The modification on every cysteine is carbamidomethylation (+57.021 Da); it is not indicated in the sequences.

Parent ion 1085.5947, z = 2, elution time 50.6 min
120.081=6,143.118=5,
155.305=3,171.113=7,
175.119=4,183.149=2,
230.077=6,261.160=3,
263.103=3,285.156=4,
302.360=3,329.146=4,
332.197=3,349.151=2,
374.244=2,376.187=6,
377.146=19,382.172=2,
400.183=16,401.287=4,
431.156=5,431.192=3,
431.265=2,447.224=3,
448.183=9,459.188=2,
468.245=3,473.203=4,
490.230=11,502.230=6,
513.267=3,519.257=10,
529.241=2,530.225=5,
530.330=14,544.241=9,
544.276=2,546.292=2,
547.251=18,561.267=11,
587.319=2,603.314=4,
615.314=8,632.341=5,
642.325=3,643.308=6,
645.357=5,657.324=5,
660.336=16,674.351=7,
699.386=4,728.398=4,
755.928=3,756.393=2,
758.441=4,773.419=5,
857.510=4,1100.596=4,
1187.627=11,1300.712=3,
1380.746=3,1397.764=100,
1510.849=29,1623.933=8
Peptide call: AVNDFILPISNEVIDELIR (99%)
Mods: none | Chemical formula: C98H160N24O31 | Theoretical neutral mass: 2169.1681 Da | Matched intensity: 77% | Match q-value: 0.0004
Explained peaks:
120.08 imm(F)
143.12 a2
171.11 b2
175.12 y1
230.08 ND internal
261.16 FI internal
263.10 DF internal
285.16 b3
329.15 VND internal
374.24 FIL internal
376.19 DFI internal
377.15 NDF internal
382.17 b4-H2O
400.18 b4
401.29 y3
490.23 NDFI internal
519.26 a5
529.24 b5-H2O
530.23 b5-NH3
530.33 y4
547.25 b5
632.34 a6
642.33 b6-H2O
643.31 b6-NH3
645.36 y5
660.34 b6
699.39 y12²⁺
755.93 y13²⁺
756.39 b7-NH3
758.44 y6
773.42 b7
857.51 y7
1100.60 y9
1187.63 y10
1300.71 y11
1380.75 y12-NH3
1397.76 y12
1510.85 y13
1623.93 y14

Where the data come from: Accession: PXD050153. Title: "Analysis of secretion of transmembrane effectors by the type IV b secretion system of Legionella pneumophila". The sample is from Legionella pneumophila. Enzyme: trypsin. Acquisition details: instrument Q Exactive, fragmentation HCD.